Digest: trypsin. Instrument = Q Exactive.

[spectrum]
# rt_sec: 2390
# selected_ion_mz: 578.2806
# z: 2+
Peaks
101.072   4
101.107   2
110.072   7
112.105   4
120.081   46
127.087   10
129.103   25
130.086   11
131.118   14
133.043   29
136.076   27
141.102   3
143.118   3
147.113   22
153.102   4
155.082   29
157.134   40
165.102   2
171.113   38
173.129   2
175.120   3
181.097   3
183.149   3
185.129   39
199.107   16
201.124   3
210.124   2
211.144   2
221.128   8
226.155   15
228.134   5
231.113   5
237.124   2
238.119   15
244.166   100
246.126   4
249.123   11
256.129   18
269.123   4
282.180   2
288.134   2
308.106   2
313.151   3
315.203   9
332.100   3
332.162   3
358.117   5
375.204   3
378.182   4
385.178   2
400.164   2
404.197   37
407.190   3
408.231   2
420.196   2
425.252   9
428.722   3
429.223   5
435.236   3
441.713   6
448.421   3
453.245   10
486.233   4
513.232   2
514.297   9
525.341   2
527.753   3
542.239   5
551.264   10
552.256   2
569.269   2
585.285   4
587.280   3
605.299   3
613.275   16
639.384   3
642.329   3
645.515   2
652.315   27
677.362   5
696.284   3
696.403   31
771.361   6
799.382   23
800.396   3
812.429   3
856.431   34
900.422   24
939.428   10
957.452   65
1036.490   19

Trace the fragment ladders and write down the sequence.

Precursor m/z = 578.2806, charge = 2+, neutral mass = 1154.547 Da.

Reading the y ions from the C-terminus, with water plus a proton (19.018) as the start:
y1 147.113: +128.095 = K
y2 244.166: +97.053 = P
y3 404.197: +160.031 = C(+57.02)
y4 551.264: +147.067 = F
y5 652.315: +101.051 = T
y6 799.382: +147.067 = F
y7 900.422: +101.040 = T
y8 957.452: +57.030 = G
The gap from the last y ion to the whole peptide (MH+) is 198.10, which corresponds to a gap consistent with P + T

b-ion series, N-terminus onward, starting at 1.007 (a proton):
b2 199.107: +198.100 = a gap consistent with P + T
b3 256.129: +57.022 = G
b(n) 605.299: +349.170 = unidentified residues

So far the sequence reads [198.100]GTFTFC[Carbamidomethyl]PK, with masses in place of the unread parts.

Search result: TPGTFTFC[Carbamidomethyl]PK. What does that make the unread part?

- TP: calculated 198.100, observed 198.100
Its calculated mass is 1154.543 Da, and the precursor gives 1154.547.

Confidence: firm, 99%
Assigned peaks:
- 101.107: Imm-K
- 120.081: Imm-F
- 127.087: PG-CO internal
- 129.103: y1-H2O
- 130.086: y1-NH3
- 133.043: Imm-C(cam)
- 147.113: y1
- 155.082: PG internal
- 171.113: a2
- 181.097: b2-H2O
- 199.107: b2
- 221.128: TF-CO internal
- 226.155: y2-H2O
- 228.134: a3
- 231.113: TF-H2O internal
- 238.119: b3-H2O
- 244.166: y2
- 249.123: TF internal
- 256.129: b3
- 308.106: FC[Carbamidomethyl] internal
- 404.197: y3
- 407.190: GTFT internal
- 441.713: y7-H2O^2+
- 486.233: b5-H2O
- 527.753: y9^2+
- 551.264: y4
- 569.269: prec-H2O^2+
- 587.280: b6-H2O
- 605.299: b6
- 652.315: y5
- 799.382: y6
- 900.422: y7
- 957.452: y8
- 1036.490: y9-H2O
Probable co-eluting peptide: IAIC[Carbamidomethyl]GGGPLAPK [z=2] - b2 185.129, y3 315.203, y5 525.341, y7 639.384, y8 696.403, y9 856.431